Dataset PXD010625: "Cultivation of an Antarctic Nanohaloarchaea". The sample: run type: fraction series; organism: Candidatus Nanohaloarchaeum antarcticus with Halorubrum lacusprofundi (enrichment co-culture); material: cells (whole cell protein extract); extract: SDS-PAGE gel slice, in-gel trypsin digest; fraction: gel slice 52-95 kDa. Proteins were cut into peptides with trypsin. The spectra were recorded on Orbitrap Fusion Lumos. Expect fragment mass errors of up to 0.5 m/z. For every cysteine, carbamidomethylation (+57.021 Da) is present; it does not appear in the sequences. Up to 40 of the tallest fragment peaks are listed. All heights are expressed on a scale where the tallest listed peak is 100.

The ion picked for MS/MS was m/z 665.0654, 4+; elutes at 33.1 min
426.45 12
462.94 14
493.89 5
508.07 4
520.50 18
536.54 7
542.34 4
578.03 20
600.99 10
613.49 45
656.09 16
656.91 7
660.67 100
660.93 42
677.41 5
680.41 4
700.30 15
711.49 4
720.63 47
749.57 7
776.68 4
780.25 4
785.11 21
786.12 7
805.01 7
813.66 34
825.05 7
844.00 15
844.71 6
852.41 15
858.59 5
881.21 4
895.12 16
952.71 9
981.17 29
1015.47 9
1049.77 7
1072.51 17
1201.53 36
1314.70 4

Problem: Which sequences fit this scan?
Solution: QGVQFHGDYGELTADDMVYSIRR - 0.99

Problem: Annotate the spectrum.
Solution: 660.67 [precursor-H2O++++], 720.63 [y12++], 613.49 [y10++], 813.66 [y14++], 981.17 [y17++], 785.11 [y13++], 578.03 [y9++], 520.50 [y8++], 1072.51 [b10-NH3], 895.12 [y15++], 700.30 [y18+++], 852.41 [b8-NH3], 844.00 [y22+++], 462.94 [y7++], 426.45 [b8-H2O++ or y3-H2O], 600.99 [b11-H2O++], 952.71 [y16++], 1015.47 [b9-NH3], 825.05 [y21+++], 1049.77 [y18++], 677.41 [y5-NH3], 858.59 [b16-H2O++], 542.34 [b5-H2O], 680.41 [b6-NH3], 711.49 [y12-H2O++]